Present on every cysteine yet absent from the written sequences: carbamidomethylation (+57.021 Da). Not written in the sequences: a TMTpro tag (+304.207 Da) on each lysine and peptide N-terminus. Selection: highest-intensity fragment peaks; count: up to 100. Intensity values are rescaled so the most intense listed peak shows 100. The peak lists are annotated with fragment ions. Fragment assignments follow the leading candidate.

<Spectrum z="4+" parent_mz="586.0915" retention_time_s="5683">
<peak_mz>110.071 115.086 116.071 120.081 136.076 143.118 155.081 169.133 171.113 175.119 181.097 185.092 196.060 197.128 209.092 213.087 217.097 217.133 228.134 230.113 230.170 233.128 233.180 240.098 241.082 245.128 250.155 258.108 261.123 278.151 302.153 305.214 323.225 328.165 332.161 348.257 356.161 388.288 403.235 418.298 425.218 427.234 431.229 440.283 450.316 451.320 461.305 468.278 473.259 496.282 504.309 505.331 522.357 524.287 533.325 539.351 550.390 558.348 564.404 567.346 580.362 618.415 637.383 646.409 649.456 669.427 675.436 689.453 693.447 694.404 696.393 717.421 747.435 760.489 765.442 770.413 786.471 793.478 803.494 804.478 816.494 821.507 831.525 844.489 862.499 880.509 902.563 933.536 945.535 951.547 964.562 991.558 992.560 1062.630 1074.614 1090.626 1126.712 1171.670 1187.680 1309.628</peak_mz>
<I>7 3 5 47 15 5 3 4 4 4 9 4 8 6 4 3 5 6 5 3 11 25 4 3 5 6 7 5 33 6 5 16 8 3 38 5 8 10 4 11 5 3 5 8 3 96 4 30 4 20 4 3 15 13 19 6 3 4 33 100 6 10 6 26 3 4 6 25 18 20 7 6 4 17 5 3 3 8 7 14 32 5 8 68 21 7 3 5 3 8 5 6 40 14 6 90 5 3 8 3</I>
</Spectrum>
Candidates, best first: no peptide assigned
Measured neutral mass: 2340.337 Da

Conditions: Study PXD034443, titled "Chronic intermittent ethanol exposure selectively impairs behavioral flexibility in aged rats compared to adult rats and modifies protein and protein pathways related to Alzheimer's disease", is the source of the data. The sample was taken from Rattus norvegicus. The sample: material: hippocampus; time: young adult (8 weeks old at start); tmt mix: ethanol gavage and water gavage rats; fraction: 16. The sample was digested using trypsin. Run on Q Exactive HF.